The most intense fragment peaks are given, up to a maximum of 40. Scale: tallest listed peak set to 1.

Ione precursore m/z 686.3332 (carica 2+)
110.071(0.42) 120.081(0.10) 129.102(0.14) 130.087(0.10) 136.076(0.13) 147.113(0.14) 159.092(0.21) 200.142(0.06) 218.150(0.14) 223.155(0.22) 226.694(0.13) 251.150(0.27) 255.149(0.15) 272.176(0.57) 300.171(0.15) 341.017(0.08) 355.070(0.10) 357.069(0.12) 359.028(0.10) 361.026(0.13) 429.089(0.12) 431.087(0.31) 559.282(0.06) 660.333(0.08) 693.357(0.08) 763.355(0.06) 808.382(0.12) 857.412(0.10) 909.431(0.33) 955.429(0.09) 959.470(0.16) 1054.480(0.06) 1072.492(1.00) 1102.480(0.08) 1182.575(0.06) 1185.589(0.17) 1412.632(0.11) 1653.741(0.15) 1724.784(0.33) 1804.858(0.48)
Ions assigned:
693.36 → y5
808.38 → y6 +D
909.43 → y7 +T
1072.49 → y8 +Y
1185.59 → y9 +I
300.17 → b2 +WI
1054.48 → y8-H2O
272.18 → a2
120.08 → imm. F
136.08 → imm. Y
159.09 → imm. W
Putative IDs:
* WIYTDELEFR (confidence 0.99)
Calculated mass: 1370.6507 Da
Error: +0.9 ppm
Cleavages seen: 5 of 9
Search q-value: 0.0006
Species: Homo sapiens
Residues the ladder does not order: E6-R10

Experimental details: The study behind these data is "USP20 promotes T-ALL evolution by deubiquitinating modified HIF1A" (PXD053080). The sample was sourced from Homo sapiens. Sample conditions: material: cell lysate immunoprecipitate; genotype: USP20-Flag overexpression; treatment: anti-Flag (USP20-Flag) pull-down. Proteolysis: trypsin. Instrument used: Orbitrap Exploris 480. Fragment peaks have been charge-reduced to 1+ wherever their charge could be determined.